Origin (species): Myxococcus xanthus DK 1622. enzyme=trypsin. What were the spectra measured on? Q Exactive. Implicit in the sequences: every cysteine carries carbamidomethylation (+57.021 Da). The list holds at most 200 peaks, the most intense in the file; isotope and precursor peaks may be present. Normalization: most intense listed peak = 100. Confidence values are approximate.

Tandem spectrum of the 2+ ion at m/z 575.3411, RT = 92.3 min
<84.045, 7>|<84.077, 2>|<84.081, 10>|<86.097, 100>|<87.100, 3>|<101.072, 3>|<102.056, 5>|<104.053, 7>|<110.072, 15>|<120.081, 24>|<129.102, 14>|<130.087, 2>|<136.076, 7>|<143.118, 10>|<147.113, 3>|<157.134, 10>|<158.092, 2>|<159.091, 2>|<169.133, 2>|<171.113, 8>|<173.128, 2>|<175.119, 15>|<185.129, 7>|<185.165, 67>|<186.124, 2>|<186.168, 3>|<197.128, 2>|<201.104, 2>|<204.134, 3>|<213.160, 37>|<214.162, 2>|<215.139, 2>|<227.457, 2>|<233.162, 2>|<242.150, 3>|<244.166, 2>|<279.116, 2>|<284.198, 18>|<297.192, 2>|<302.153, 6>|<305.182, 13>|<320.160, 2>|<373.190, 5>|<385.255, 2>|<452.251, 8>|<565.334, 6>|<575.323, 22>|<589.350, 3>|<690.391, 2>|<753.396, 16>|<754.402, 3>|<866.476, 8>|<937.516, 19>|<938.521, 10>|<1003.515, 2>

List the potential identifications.
VIALGMLFTGK, high, 99%

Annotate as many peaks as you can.
* 147.113 = y1
* 204.134 = y2
* 305.182 = y3
* 452.251 = y4
* 565.334 = y5
* 753.396 = y7
* 866.476 = y8
* 937.516 = y9
* 213.160 = b2
* 284.198 = b3
* 129.102 = y1-H2O
* 130.087 = y1-NH3
* 186.124 = y2-H2O
* 185.165 = a2
* 143.118 = int LG-CO
* 157.134 = int IA-CO
* 171.113 = int LG
* 185.129 = int IA
* 242.150 = int ALG
* 302.153 = int LGM
* 373.190 = int ALGM
* 84.081 = imm. K-NH3
* 86.097 = imm. L/I
* 104.053 = imm. M
* 120.081 = imm. F
* 87.100 = imm. L/I M+1
* 186.168 = a2 M+1
* 214.162 = b2 M+1
* 754.402 = y7 M+1
* 938.521 = y9 M+1